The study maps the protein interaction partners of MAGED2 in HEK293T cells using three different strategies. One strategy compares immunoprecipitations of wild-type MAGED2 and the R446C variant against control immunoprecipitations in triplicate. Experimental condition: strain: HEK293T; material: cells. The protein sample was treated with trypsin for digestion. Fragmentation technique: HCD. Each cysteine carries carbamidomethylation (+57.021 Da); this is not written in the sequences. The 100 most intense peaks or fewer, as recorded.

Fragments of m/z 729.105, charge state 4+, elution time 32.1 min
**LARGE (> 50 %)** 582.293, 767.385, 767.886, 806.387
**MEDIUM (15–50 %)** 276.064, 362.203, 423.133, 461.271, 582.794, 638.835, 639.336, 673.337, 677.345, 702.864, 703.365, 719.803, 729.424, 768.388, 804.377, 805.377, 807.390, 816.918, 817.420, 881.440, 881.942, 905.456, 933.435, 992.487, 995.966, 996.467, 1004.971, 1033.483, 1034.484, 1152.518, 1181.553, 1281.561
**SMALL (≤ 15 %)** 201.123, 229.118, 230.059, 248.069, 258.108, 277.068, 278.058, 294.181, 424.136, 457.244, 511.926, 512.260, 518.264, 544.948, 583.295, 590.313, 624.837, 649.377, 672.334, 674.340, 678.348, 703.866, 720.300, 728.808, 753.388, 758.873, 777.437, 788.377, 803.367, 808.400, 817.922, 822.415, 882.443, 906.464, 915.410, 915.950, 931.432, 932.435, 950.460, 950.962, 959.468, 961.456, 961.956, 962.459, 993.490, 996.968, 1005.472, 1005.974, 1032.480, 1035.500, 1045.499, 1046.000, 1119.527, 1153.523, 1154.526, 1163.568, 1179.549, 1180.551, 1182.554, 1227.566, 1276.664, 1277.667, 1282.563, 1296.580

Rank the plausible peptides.
HRELIQEEQIQEVECSVESEVSQK 0.99

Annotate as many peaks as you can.
EV-CO internal (201.123); EV internal (229.118); CS-H2O internal (230.059); CS internal (248.069); QE internal (258.108); y3+ (362.203); y4+ (461.271); b12+++ (511.926); b12+++ M+1 (512.260); b8++ (518.264); b13+++ (544.948); b9++ (582.293); b9++ M+1 (582.794); b9++ M+2 (583.295); y5+ (590.313); b10++ (638.835); b10++ M+1 (639.336); b5+ (649.377); y6+ (677.345); y6+ M+1 (678.348); b11++ (702.864); b11++ M+1 (703.365); b11++ M+2 (703.866); b12-NH3++ (758.873); b12++ (767.385); b12++ M+1 (767.886); b12++ M+2 (768.388); b6+ (777.437); y7-H2O+ (788.377); y7+ (806.387); y7+ M+1 (807.390); y7+ M+2 (808.400); b13++ (816.918); b13++ M+1 (817.420); b13++ M+2 (817.922); b14++ (881.440); b14++ M+1 (881.942); b14++ M+2 (882.443); y8+ (905.456); y8+ M+1 (906.464); y16-NH3++ (931.432); b15++ (961.456); b15++ M+1 (961.956); b15++ M+2 (962.459); y9+ (992.487); y9+ M+1 (993.490); b16-H2O++ (995.966); b16-H2O++ M+1 (996.467); b16-H2O++ M+2 (996.968); b16++ (1004.971); b16++ M+1 (1005.472); b16++ M+2 (1005.974); b17-H2O++ (1045.499); b17-H2O++ M+1 (1046.000); y10+ (1152.518); y10+ M+1 (1153.523); y10+ M+2 (1154.526); b9+ (1163.568); y20-H2O++ (1180.551); b10+ (1276.664); b10+ M+1 (1277.667); y11+ (1281.561); y11+ M+1 (1282.563)

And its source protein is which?
Transcription initiation factor TFIID subunit 1-like (TAF1L, Q8IZX4), residues 285 to 308; it is shared, with other genes numbering 1.

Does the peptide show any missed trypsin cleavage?
1 skipped, after R2.

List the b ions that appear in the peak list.
b5, b6, b8, b9, b10, b11, b12, b13, b14, b15 and b16.

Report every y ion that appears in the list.
y3, y4, y5, y6, y7, y8, y9, y10 and y11.